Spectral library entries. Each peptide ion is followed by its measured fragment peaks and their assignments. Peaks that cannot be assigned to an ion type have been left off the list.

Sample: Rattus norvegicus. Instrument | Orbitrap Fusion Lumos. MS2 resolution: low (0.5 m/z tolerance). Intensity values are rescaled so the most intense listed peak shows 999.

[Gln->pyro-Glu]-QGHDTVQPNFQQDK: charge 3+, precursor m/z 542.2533
(129.13 490) <y1-H2O>
(147.11 348) <y1>
(245.05 174) <y2-NH3>
(262.06 339) <y2>
(278.15 335) <a3>
(306.05 428) <b3>
(390.12 281) <y3>
(421.13 824) <b4>
(422.12 246) <b4 isotope>
(438.71 183) <y7 2+>
(501.16 318) <y4-NH3>
(504.16 999) <b5-H2O>
(505.24 253) <b5-H2O isotope>
(522.14 786) <b5>
(523.10 360) <b5 isotope>
(593.23 195) <a6>
(603.24 422) <y10 2+ or b6-H2O>
(621.22 358) <b6>
(665.27 329) <y5>
(779.33 207) <y6>
(876.37 436) <y7>
(877.34 222) <y7 isotope>
Probability: 0.99

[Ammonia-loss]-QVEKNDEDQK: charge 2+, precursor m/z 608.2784
(129.09 999) <y1-H2O>
(147.07 281) <y1>
(183.05 281) <a2>
(211.07 63) <b2>
(257.17 305) <y2-H2O>
(258.15 699) <y2-NH3>
(275.15 256) <y2>
(390.21 81) <y3>
(438.78 93) <y7 2+>
(501.21 71) <y4-H2O>
(519.14 121) <y4>
(564.19 85) <b5-H2O>
(565.13 140) <b5-NH3>
(566.33 49) <b5-NH3 isotope>
(582.21 134) <b5>
(634.16 119) <y5>
(697.26 150) <b6>
(698.19 66) <b6 isotope>
(731.23 93) <y6-NH3>
(748.28 244) <y6>
(749.26 89) <y6 isotope>
(826.38 55) <b7>
(876.43 86) <y7>
(924.32 74) <b8-NH3>
(941.35 204) <b8>
(942.31 102) <b8 isotope>
Probability: 0.99

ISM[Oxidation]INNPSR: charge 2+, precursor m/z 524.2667
(157.07 302) <y1-H2O>
(173.07 333) <a2>
(175.09 213) <y1>
(201.04 136) <b2>
(341.14 108) <y3-H2O>
(348.09 139) <b3>
(359.17 425) <y3>
(467.79 166) <y8 2+>
(473.18 477) <y4>
(474.23 123) <y4 isotope>
(515.29 131) <precursor-H2O 2+>
(587.26 820) <y5>
(588.23 259) <y5 isotope>
(683.34 98) <y6-NH3>
(700.21 999) <y6>
(701.26 256) <y6 isotope>
(847.52 114) <y7>
(934.28 237) <y8>
(935.28 97) <y8 isotope>
Probability: 0.99

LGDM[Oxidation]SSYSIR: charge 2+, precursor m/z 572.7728
(136.09 999) <imm(Y)>
(157.13 214) <y1-H2O>
(158.11 266) <y1-NH3>
(171.09 377) <b2>
(175.20 802) <y1>
(286.19 242) <b3>
(358.22 169) <y3-NH3>
(538.36 578) <y4>
(625.35 379) <y5>
(694.37 148) <y6-H2O>
(712.30 722) <y6>
(713.24 143) <y6 isotope>
(1031.42 194) <y9>
Probability: 0.99

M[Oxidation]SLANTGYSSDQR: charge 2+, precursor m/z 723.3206
(158.03 219) <y1-NH3>
(175.13 295) <y1>
(207.06 329) <a2>
(235.10 745) <b2>
(286.13 164) <y2-NH3>
(303.15 999) <y2>
(348.12 761) <b3>
(419.19 204) <b4>
(487.18 241) <y4-H2O>
(505.14 183) <y4 or a5>
(592.28 389) <y5>
(714.49 170) <precursor-H2O 2+>
(812.26 836) <y7>
(913.38 395) <y8>
(1027.36 882) <y9>
(1098.47 503) <y10>
(1211.52 309) <y11>
Probability: 0.99